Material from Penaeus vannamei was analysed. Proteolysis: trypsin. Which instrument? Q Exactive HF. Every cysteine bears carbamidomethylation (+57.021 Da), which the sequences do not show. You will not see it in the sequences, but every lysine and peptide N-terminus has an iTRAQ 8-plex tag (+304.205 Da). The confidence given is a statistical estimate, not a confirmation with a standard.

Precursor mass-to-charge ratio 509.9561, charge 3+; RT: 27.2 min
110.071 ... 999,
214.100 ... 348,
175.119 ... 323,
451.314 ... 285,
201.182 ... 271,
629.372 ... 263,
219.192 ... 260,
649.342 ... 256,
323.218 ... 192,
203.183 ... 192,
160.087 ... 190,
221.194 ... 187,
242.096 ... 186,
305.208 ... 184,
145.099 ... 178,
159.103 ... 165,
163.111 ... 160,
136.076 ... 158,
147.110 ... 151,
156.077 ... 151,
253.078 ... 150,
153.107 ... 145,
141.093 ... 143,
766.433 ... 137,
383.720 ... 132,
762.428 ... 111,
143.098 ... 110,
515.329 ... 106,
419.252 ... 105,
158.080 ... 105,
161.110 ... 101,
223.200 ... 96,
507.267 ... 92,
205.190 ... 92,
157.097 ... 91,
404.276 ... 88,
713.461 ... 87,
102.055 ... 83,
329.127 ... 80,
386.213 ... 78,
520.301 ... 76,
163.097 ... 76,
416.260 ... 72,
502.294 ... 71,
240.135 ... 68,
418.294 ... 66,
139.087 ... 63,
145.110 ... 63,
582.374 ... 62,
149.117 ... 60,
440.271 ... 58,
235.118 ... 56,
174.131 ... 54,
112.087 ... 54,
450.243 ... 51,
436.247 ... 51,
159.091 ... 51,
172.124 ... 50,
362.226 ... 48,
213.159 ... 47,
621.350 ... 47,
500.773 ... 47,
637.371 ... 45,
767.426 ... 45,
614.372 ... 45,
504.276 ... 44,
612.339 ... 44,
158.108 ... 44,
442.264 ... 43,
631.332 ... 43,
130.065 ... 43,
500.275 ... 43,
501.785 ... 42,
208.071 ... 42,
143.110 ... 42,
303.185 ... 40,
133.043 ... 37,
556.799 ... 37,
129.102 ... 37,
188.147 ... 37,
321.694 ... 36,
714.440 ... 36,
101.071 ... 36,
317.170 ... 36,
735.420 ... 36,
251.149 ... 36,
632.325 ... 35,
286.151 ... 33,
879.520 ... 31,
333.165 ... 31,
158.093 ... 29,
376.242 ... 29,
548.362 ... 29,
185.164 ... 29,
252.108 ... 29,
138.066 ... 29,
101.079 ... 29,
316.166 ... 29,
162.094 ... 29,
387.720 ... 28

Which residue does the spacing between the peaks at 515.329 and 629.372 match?
The gap is 114.043, which matches asparagine (N), residue mass 114.043.

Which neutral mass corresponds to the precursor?
The value is 1526.846 Da, the product of (m/z − 1.00728) and 3.

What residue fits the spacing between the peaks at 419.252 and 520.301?
With a residue mass of 101.048, threonine (T) matches the gap of 101.049.

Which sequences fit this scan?
NTELHNVIQR (0.99)

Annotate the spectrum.
101.071 is Imm-Q, 102.055 is Imm-E, 110.071 is Imm-H, 112.087 is Imm-R-NH3, 158.093 is y1-NH3, 175.119 is y1, 286.151 is y2-NH3, 383.720 is y6 2+, 416.260 is y3, 419.252 is b1, 450.243 is b5 2+, 502.294 is b2-H2O, 504.276 is precursor-NH3 3+, 507.267 is b6 2+, 515.329 is y4, 520.301 is b2, 556.799 is b7 2+, 612.339 is y5-NH3, 621.350 is a3, 629.372 is y5, 631.332 is b3-H2O, 632.325 is b3-NH3, 649.342 is b3, 762.428 is b4, 766.433 is y6, 879.520 is y7